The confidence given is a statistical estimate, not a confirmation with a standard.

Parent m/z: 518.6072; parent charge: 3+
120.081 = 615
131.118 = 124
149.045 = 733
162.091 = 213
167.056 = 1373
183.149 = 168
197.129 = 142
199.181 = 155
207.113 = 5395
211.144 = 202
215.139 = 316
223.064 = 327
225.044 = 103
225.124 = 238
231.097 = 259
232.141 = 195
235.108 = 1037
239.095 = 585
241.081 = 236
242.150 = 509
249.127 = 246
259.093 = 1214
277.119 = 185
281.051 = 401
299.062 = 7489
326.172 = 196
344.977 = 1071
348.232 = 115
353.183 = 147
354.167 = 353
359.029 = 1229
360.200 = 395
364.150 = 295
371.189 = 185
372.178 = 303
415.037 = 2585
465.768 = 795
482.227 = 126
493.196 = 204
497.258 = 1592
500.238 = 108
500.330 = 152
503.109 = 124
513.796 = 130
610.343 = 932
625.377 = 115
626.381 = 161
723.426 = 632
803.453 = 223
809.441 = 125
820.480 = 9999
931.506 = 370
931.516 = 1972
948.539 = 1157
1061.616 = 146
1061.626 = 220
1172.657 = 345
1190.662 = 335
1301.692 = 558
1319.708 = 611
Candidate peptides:
1. SFEEIQPLIHQGR (99%)
PTMs: none
Chemical formula: C69H108N20O21
Theoretical neutral mass: 1552.7998 Da
Precursor error: -0.0 ppm
Intensity explained: 57%
Precursor neutral mass: 1552.800 Da
Peak labels: y2 +GR (232.141), y3 +Q (360.200), y4 +H (497.258), y5 +I (610.343), y6 +L (723.426), y7 +P (820.480), y8 +Q (948.539), y9 +I (1061.626), y10 +E (1190.662), y11 +E (1319.708), b2 +SF (235.108), b3 +E (364.150), b4 +E (493.196), y7-17 (803.453), y8-17 (931.506), y10-18 (1172.657), y11-18 (1301.692), a2 (207.113), internal PL-28 (183.149), internal PL (211.144), internal EE-28 (231.097), internal EE-18 (241.081), internal IQ (242.150), internal EE (259.093), internal FE (277.119), internal EEI-18 (354.167), internal EEI (372.178), internal EEIQ (500.238), F immonium (120.081)

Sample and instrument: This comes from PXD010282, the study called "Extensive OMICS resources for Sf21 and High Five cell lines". Species listed for the study: Spodoptera frugiperda and Trichoplusia ni. Recorded for this sample: strain: High Five; material: cells; extract: tryptic peptides, high pH reversed-phase prefractionated; method: MaxQuant Andromeda peak list, HCD FTMS. The digest was prepared with trypsin. Where isotope peaks gave a fragment's charge, it was converted to its singly charged m/z.